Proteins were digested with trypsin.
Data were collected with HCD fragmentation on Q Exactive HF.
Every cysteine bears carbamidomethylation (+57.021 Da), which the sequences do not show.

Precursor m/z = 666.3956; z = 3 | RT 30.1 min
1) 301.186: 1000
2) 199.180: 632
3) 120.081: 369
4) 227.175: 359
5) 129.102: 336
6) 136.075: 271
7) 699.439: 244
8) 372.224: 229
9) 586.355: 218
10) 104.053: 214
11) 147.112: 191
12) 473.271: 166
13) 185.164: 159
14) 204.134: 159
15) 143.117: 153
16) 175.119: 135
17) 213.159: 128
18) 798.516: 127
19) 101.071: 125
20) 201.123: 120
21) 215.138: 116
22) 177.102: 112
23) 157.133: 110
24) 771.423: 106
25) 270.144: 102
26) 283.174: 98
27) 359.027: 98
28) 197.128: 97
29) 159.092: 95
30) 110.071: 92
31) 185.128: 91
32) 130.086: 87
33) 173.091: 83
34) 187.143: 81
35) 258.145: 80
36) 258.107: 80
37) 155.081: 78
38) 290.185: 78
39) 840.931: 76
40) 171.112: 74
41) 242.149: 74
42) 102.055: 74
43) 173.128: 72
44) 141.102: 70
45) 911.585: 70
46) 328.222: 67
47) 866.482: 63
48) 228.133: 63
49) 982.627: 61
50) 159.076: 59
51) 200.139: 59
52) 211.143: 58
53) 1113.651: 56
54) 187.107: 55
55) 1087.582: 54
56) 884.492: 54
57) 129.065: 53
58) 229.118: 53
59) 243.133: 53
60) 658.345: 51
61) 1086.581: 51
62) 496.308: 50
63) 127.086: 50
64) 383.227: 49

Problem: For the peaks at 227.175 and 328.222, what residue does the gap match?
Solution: The spacing of 101.047 matches threonine (T), whose residue mass is 101.048.

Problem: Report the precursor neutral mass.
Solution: That works out to 1996.165 Da: (m/z − 1.00728) × 3.

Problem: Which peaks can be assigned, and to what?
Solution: y1 +K (147.112) | y2 +G (204.134) | y3 +P (301.186) | y4 +A (372.224) | y5 +T (473.271) | y6 +L (586.355) | y7 +L (699.439) | y8 +V (798.516) | y9 +L (911.585) | y10 +A (982.627) | b2 +II (227.175) | b3 +T (328.222) | b8 (771.423) | b11 +IMA (1086.581) | y1-H2O (129.102) | y1-NH3 (130.086) | y2-NH3 (187.107) | y3-H2O (283.174) | y5-H2O++ (228.133) | b5-H2O (496.308) | a2 (199.180) | internal PG-CO (127.086) | internal VA-CO (143.117) | internal PG (155.081) | internal AL-CO (157.133) | internal VA (171.112) | internal TA (173.091) | internal AL (185.128) | internal LV-CO (185.164) | internal IT-CO (187.143) | internal IT-H2O (197.128) | internal DI-CO (201.123) | internal LV (213.159) | internal IT (215.138) | internal DI (229.118) | internal VAA (242.149) | internal AAD (258.107) | internal SVA (258.145) | internal TAP (270.144) | internal LTAP (383.227) | imm M (104.053) | b11 M+1 (1087.582)

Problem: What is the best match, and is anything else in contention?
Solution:
- IITSVAADIMALVLLTAPGK (firm)

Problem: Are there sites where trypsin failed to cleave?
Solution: There are none.